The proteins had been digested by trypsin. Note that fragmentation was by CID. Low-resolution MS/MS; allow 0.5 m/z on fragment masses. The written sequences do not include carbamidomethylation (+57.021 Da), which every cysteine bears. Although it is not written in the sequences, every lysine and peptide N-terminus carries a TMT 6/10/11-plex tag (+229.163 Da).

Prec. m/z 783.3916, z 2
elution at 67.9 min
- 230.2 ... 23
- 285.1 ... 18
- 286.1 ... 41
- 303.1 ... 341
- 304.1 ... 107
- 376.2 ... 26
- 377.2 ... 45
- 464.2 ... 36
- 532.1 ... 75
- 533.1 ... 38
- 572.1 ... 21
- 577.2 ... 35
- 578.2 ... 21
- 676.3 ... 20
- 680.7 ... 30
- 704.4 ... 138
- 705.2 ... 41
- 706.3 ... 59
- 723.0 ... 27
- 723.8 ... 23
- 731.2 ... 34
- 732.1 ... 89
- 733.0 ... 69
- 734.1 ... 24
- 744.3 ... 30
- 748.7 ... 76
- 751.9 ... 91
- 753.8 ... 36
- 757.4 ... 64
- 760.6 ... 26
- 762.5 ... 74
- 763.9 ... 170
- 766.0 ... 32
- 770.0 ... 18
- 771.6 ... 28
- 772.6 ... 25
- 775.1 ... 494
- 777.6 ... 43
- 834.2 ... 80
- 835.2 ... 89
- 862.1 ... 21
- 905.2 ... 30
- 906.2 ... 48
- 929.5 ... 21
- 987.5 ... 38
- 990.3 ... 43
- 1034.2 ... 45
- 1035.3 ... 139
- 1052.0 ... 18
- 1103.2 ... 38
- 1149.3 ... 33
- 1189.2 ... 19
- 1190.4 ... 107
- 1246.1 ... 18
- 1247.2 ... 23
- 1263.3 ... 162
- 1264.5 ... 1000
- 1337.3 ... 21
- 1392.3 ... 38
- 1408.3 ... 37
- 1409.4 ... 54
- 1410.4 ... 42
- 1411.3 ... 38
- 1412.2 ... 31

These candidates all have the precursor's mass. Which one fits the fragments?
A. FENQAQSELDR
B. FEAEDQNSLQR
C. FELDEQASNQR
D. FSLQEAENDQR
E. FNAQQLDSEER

FSLQEAENDQR, choice D.

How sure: firm
Peak assignments: 303.1 y2, 377.2 b1, 464.2 b2, 532.1 y4, 577.2 b3, 732.1 y6, 775.1 precursor-17^2, 834.2 b5, 905.2 b6, 1034.2 b7, 1263.3 b9